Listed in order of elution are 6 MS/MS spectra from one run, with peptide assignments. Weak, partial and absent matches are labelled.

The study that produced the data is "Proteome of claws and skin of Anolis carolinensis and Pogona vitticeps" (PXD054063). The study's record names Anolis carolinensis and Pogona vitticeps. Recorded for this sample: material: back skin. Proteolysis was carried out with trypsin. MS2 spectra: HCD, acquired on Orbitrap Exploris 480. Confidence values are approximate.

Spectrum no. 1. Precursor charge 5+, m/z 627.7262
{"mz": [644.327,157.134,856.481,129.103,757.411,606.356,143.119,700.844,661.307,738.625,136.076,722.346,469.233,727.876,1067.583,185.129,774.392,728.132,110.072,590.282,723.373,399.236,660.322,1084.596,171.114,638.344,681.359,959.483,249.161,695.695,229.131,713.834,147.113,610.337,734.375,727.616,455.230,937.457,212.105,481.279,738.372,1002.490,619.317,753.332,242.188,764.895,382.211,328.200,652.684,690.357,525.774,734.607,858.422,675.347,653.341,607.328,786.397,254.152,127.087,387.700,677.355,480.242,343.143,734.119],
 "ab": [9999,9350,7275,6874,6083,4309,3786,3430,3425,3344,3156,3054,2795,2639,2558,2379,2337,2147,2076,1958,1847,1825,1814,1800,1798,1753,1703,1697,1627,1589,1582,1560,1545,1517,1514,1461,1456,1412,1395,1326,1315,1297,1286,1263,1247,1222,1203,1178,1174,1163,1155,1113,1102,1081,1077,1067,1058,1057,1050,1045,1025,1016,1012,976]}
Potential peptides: not identified

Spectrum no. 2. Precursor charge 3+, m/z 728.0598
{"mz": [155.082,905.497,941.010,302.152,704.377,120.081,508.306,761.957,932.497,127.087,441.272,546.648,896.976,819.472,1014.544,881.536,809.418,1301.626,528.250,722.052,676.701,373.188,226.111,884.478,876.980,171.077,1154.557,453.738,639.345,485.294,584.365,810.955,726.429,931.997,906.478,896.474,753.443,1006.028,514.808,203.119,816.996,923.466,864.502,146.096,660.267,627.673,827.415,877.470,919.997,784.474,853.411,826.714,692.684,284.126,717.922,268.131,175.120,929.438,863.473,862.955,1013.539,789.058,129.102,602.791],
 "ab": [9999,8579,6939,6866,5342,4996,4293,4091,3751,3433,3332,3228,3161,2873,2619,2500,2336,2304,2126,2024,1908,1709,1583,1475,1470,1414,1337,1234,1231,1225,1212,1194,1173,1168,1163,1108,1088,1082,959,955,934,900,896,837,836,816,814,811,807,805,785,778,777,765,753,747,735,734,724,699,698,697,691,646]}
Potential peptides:
1) [Delta:H(2)C(2)]-AGFAGDDAPRAVFPSIVGRPR - very likely
Mods: an acetaldehyde adduct on the N-terminus | Backbone bonds with an ion: 14 of 20 | Residues the ladder does not order: A1-G2, P9-A11, S15-I16, G18-P20
Ions assigned:
b2 155.082
y17^2 905.497
y18^2 941.010
b3 302.152
imm F 120.081
y14^2 761.957
y18-NH3^2 932.497
a2 127.087
y8^2 441.272
y17-NH3^2 896.976
y15^2 819.472
y19^2 1014.544
y8 881.536
b13 1301.626
b11^2 528.250
precursor-H2O^3 722.052
y19^3 676.701
b4 373.188
y16^2 876.980
b12 1154.557
y4 485.294
y5 584.365
y15-NH3^2 810.955
y13^2 726.429
y18-H2O^2 931.997
y17-H2O^2 896.474
y14-NH3^2 753.443
y19-NH3^2 1006.028
y9^2 514.808
y8-NH3 864.502
b7 660.267
y18^3 627.673
y7 784.474
int DAP 284.126
y13-NH3^2 717.922
y1 175.120

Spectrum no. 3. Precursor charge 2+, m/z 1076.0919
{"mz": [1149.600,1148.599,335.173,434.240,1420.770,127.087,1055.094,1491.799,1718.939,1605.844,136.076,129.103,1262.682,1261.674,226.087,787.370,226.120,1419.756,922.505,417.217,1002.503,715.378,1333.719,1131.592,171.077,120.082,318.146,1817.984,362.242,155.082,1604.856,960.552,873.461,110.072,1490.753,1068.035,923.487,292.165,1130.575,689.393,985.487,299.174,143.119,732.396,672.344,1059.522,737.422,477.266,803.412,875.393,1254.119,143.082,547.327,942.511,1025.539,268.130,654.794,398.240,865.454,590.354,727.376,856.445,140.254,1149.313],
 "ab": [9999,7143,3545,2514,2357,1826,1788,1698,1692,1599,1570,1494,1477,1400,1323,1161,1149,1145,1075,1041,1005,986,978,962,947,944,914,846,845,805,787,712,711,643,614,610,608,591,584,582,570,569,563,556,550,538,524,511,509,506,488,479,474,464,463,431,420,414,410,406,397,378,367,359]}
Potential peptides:
1) YRILNASAIPEGQFIDSKK selected as M+1 - likely
2) YRILN[Deamidated]ASAIPEGQFIDSKK - long shot
Deamidation and a 13C precursor both add about 1 Da.
Ions assigned for the leading candidate:
y10 iso1 1149.600
y10 1148.599
y13 iso1 1420.770
imm Y 136.076
y1-H2O 129.103
y11 iso1 1262.682
y11 1261.674
y13 1419.756
y8 922.505
imm F 120.082
y3 362.242
int LNA 299.174
int PEGQFI 672.344
y6 737.422
y4 477.266
y5 590.354

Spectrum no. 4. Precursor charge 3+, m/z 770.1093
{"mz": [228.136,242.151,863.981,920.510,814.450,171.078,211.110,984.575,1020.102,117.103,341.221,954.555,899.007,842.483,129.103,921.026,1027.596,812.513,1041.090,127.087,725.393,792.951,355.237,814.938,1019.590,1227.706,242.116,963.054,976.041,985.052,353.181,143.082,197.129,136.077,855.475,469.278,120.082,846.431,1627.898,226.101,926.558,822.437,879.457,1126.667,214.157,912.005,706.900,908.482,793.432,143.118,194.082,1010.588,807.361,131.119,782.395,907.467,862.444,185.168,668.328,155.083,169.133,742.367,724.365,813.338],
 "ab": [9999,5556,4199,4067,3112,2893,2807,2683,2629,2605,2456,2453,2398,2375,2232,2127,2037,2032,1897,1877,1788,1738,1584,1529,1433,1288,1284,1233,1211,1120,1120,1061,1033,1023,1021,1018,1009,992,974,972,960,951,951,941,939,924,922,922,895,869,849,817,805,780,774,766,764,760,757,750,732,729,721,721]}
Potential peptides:
1) VQIQIVGDDLTVTNPK[Carbamyl]RIQK - very likely
Mods: carbamylation on K16 | Backbone bonds with an ion: 10 of 19 | Residues the ladder does not order: V1-Q2, G7-L10, P15-K20
Ions assigned:
b2 228.136
y15^2 863.981
y16^2 920.510
y14^2 814.450
b2-NH3 211.110
b3 341.221
y1-H2O 129.103
y8 1027.596
y6 812.513
y18^2 1041.090
int IQI 355.237
y10 1227.706
y17-NH3^2 976.041
y15-NH3^2 855.475
b4 469.278
y14 1627.898
y7 926.558
y9 1126.667
y16-NH3^2 912.005
y8-NH3 1010.588

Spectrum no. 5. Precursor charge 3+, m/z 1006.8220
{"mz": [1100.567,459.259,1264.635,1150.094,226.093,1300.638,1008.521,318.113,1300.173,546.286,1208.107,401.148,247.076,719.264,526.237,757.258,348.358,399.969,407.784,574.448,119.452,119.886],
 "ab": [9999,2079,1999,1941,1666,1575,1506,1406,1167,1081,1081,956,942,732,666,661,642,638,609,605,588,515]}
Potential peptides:
1) MDATANDVPSPYEVRGFPTIYFSPAGSK selected as M+1 - very likely
Mods: none | Backbone bonds with an ion: 8 of 27 | Residues the ladder does not order: M1-D2, T4-A5, N6-D7, P9-S10, P11-F22, P24-K28
Ions assigned:
y20^2 1100.567
y5 459.259
y23^2 1264.635
y21^2 1150.094
y18^2 1008.521
b3 318.113
y6 546.286
b4-H2O 401.148
b2 247.076
b7 719.264

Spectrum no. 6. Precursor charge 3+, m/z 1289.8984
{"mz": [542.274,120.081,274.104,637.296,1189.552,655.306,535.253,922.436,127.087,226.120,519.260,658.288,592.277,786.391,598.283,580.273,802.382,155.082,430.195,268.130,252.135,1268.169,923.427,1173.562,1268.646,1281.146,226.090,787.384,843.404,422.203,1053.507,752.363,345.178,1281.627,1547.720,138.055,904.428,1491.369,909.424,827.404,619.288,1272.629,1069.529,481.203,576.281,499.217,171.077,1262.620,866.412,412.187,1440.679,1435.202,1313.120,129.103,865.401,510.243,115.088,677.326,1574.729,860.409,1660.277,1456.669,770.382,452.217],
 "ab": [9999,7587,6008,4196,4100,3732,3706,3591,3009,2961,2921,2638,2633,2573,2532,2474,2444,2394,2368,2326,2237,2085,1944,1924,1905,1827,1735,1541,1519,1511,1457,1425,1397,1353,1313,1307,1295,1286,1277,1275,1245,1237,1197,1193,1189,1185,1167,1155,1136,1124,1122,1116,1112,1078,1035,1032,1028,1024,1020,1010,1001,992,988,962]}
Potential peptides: no peptide assigned